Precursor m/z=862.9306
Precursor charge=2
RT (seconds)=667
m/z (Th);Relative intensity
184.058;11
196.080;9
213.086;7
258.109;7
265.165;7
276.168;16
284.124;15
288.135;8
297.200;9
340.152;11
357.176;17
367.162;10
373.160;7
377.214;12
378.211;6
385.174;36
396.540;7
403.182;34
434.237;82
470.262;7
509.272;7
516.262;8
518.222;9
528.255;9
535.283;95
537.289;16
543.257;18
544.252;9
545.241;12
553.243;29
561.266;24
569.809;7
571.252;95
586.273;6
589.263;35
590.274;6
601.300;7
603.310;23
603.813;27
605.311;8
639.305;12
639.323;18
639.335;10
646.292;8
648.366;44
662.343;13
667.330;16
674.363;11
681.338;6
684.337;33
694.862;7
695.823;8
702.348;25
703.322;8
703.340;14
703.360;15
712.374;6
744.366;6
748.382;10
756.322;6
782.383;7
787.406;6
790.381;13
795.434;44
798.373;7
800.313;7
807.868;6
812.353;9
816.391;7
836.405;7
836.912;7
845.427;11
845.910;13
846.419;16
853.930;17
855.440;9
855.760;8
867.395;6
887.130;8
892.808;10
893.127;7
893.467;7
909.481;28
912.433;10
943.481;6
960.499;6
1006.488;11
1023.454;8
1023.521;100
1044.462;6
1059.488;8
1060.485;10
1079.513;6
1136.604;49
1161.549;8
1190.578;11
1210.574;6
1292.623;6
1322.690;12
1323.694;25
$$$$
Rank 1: ETATWINNFLTGTTR (confidence 0.99)
PTMs: none
Theoretical neutral mass: 1723.8529 Da
Mass error: -3.7 ppm
Matched intensity: 57%
Bonds covered: 11 of 14
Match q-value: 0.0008
Organism: Acetivibrio thermocellus
Stretches of unproven order: E1-A3, T14-R15
Fragment matches: 213.086: b2-H2O+, 276.168: y2+, 284.124: b3-H2O+, 288.135: internal TW, 377.214: y3+, 385.174: b4-H2O+, 403.182: b4+, 434.237: y4+, 528.255: internal WINN, 535.283: y5+, 561.266: a5+, 571.252: b5-H2O+, 589.263: b5+, 648.366: y6+, 684.337: b6-H2O+, 702.348: b6+, 703.360: y12-H2O++, 712.374: y12++, 795.434: y7+, 798.373: b7-H2O+, 816.391: b7+, 853.930: p-H2O++, 909.481: y8+, 912.433: b8-H2O+, 1006.488: y9-NH3+, 1023.521: y9+, 1059.488: b9-H2O+, 1060.485: b9-NH3+, 1136.604: y10+, 1190.578: b10+, 1322.690: y11+

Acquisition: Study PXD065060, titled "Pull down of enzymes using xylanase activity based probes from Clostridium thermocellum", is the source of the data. Sample organism: Acetivibrio thermocellus DSM 2360. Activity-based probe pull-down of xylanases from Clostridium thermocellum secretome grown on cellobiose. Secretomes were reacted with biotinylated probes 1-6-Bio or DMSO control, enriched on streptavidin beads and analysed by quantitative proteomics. Sample details: strain: DSM 2360; material: secretome; medium: MTC medium with cellobiose. The digesting enzyme was trypsin. The spectra were recorded on timsTOF HT.